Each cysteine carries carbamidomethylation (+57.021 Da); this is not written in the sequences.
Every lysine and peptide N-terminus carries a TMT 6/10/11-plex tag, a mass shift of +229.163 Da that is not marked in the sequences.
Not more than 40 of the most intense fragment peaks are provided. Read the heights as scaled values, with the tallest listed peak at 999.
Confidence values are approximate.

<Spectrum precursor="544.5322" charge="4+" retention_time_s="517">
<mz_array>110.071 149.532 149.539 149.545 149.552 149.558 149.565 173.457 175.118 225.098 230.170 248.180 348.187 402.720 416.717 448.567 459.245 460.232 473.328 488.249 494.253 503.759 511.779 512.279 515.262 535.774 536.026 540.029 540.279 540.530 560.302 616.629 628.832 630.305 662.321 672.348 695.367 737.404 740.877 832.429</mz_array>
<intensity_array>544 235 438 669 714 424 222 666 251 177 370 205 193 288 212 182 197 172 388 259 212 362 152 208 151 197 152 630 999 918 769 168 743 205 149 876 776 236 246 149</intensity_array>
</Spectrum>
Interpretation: VHNDHSHLGCCRPK (90%)
Mods: only the fixed ones
Molecular formula: C85[13C]8H149N29[15N]2O25S2
Calculated monoisotopic mass: 2174.0991 Da
Error: +0.3 ppm
Intensity explained: 59%
Bond coverage: 6 of 13
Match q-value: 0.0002
From protein: Spermatogenesis-associated protein 6 (SPATA6, Q9NWH7)
Precursor neutral mass: 2174.100 Da
Order not fixed by the main ion series: V1-D4, G9-R12, P13-K14
Peak annotations: y2 473.328, y6²⁺ 503.759, y7²⁺ 560.302, y8²⁺ 628.832, y9²⁺ 672.348, y9³⁺ 448.567, y10²⁺ 740.877, y10³⁺ 494.253, b4 695.367, b4²⁺ 348.187, b5 832.429, b5²⁺ 416.717, b6²⁺ 460.232, parent-H2O⁴⁺ 540.029, parent-NH3⁴⁺ 540.279, internal HS 225.098, imm H 110.071, tag ion 230.170, parent-NH3⁴⁺ isotope 540.530

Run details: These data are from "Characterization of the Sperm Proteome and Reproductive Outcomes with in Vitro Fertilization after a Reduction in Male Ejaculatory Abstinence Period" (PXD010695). Organism of origin: Homo sapiens. Conditions of this sample: material: sperm from semen; clinical group: normal. Cleavage enzyme: trypsin. The mass spectrometer used was Orbitrap Fusion, with HCD as the fragmentation method.